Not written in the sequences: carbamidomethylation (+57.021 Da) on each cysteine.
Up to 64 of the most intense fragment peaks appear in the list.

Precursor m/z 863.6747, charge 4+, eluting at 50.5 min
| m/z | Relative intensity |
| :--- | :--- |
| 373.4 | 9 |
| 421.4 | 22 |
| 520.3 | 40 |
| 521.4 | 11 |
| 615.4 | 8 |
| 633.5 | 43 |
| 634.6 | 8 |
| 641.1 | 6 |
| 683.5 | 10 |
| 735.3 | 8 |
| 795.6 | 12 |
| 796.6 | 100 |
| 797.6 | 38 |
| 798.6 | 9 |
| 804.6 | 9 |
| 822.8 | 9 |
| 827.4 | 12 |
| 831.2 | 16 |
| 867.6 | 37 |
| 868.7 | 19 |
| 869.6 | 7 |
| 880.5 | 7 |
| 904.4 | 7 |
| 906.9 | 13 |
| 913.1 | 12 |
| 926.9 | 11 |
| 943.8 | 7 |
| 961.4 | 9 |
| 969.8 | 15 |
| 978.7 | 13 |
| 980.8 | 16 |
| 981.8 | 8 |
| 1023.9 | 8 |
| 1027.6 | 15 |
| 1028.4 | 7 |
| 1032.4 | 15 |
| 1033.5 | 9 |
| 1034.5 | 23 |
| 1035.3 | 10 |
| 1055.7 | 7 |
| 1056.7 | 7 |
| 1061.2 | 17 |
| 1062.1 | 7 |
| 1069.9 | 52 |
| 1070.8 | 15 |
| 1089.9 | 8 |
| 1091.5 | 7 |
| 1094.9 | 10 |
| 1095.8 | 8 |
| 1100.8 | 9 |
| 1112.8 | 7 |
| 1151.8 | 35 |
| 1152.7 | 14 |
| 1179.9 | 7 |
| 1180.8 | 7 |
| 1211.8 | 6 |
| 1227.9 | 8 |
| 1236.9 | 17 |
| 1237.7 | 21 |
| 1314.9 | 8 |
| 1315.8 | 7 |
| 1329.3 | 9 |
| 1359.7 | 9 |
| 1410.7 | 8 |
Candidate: FPQFSQPAEGYHGTIYNEAYGNLAYIVHVR(+10.01)
Conf.: 99%
Formula: C154[13C]6H225N37[15N]4O45; Theoretical neutral mass: 3450.6661 Da; Explained intensity: 65%; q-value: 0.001; Precursor neutral mass: 3450.670 Da; Order not shown by the fragments: F1-Q3, F4-Q6, P7-Y11, G13-I15, Y16-N17, I26-V27, H28-R30
Marked peaks: y3 = 421.4, y5 = 633.5, y6 = 796.6, y7 = 867.6, y8 = 980.8, y9 = 1094.9, y10 = 1151.8, y11 = 1314.9, y18 2+ = 1032.4, y19 2+ = 1100.8, y24 3+ = 906.9, y27 3+ = 1027.6, b3 = 373.4, b15 2+ = 831.2, b17 2+ = 969.8, b18 2+ = 1034.5, b19 2+ = 1069.9, b21 2+ = 1179.9, b22 2+ = 1236.9, y5-H2O = 615.4, b4 or y4 = 520.3, y5 13C = 634.6, y6 13C = 797.6, y7 13C = 868.7, y8 13C = 981.8, y9 13C = 1095.8, y10 13C = 1152.7, y11 13C = 1315.8

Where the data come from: The biological material was derived from Saccharomyces cerevisiae. Enzyme: trypsin. Acquisition details: instrument LTQ Orbitrap Velos, fragmentation CID. Fragments were measured at unit resolution, so match them within 0.5 m/z.